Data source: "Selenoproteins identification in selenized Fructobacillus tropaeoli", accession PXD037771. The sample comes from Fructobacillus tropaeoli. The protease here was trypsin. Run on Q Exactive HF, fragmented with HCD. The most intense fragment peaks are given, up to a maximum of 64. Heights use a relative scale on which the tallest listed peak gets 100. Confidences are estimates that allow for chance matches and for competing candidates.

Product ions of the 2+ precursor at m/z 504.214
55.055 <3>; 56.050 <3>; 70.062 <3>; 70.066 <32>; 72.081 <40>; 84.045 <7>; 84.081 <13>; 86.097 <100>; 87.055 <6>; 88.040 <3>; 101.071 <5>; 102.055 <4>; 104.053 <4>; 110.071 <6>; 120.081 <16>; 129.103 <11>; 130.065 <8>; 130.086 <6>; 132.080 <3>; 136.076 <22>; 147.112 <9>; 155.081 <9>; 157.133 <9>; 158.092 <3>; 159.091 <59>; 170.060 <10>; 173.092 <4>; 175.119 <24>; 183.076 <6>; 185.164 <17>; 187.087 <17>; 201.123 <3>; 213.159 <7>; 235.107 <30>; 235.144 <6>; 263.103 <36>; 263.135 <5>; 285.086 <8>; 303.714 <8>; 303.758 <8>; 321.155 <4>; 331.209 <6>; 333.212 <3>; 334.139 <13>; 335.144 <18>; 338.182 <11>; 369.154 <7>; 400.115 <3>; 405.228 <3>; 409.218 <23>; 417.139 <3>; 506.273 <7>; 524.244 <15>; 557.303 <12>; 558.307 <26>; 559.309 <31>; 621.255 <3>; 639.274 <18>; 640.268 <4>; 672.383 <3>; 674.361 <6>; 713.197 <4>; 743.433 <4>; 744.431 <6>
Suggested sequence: [-17.0265]-QAWDDAYR [very strong]
Modifications: cyclisation to pyroglutamate on the N-terminus | Intensity explained: 27% | Residues whose order the peaks leave open: Q1-A2
Matched peaks:
55.055 <3> [?]; 56.050 <3> [?]; 70.062 <3> [?]; 70.066 <32> [?]; 72.081 <40> [?]; 84.045 <7> [a1]; 84.081 <13> [?]; 86.097 <100> [?]; 87.055 <6> [?]; 88.040 <3> [imm(D)]; 101.071 <5> [imm(Q)]; 102.055 <4> [?]; 104.053 <4> [?]; 110.071 <6> [?]; 120.081 <16> [?]; 129.103 <11> [?]; 130.065 <8> [?]; 130.086 <6> [?]; 132.080 <3> [?]; 136.076 <22> [imm(Y)]; 147.112 <9> [?]; 155.081 <9> [a2]; 157.133 <9> [?]; 158.092 <3> [y1-NH3]; 159.091 <59> [imm(W)]; 170.060 <10> [?]; 173.092 <4> [?]; 175.119 <24> [y1]; 183.076 <6> [b2]; 185.164 <17> [?]; 187.087 <17> [?]; 201.123 <3> [?]; 213.159 <7> [?]; 235.107 <30> [?]; 235.144 <6> [?]; 263.103 <36> [?]; 263.135 <5> [?]; 285.086 <8> [?]; 303.714 <8> [?]; 303.758 <8> [?]; 321.155 <4> [y2-NH3]; 331.209 <6> [?]; 333.212 <3> [?]; 334.139 <13> [?]; 335.144 <18> [?]; 338.182 <11> [y2]; 369.154 <7> [b3]; 400.115 <3> [?]; 405.228 <3> [?]; 409.218 <23> [y3]; 417.139 <3> [int WDD]; 506.273 <7> [?]; 524.244 <15> [y4]; 557.303 <12> [?]; 558.307 <26> [?]; 559.309 <31> [?]; 621.255 <3> [y5-H2O]; 639.274 <18> [y5]; 640.268 <4> [?]; 672.383 <3> [?]; 674.361 <6> [?]; 713.197 <4> [?]; 743.433 <4> [?]; 744.431 <6> [?]